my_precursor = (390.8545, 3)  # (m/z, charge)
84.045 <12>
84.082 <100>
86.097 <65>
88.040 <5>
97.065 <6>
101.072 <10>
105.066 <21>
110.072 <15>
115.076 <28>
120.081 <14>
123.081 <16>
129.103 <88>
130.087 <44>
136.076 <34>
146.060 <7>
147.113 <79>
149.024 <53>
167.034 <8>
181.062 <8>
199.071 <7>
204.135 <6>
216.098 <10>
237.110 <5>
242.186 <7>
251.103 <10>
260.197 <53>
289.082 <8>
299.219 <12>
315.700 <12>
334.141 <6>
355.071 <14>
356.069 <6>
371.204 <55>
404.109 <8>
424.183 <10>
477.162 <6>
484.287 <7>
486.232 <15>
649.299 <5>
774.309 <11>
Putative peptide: M[+15.9949]DYDVRDIK
Reliability: 0.90
Alternatives: none
Mods: oxidation on M1
Elemental formula: C49H79N13O18S
Monoisotopic mass: 1169.5387 Da
Precursor error: +2.6 ppm
Intensity explained: 65%
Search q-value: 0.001
Neutral mass: 1169.542 Da
Peak labels: [(84.082, "K-NH3 immonium"), (86.097, "L/I immonium"), (88.040, "D immonium"), (129.103, "y1-H2O"), (130.087, "y1-NH3"), (136.076, "Y immonium"), (147.113, "y1"), (199.071, "b2-CH4SO"), (242.186, "y2-H2O"), (260.197, "y2"), (315.700, "y5++"), (371.204, "internal DVR"), (477.162, "b4-CH4SO"), (484.287, "internal VRDI"), (486.232, "internal DVRD")]

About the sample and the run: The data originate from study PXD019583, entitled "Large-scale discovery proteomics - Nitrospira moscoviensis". The biological source of the sample is Nitrospira moscoviensis. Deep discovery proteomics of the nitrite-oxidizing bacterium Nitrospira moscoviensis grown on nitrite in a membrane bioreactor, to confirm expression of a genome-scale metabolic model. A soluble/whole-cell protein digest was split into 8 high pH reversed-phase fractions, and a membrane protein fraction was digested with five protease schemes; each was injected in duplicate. Conditions of this sample: strain: M-1; genome: NZ_CP011801.1; material: cells; medium: NOB mineral salts medium with nitrite; setting: membrane bioreactor, steady state; extract: membrane protein fraction (DDM solubilised). The enzyme used for digestion was trypsin. Mass spectrometer: Q Exactive.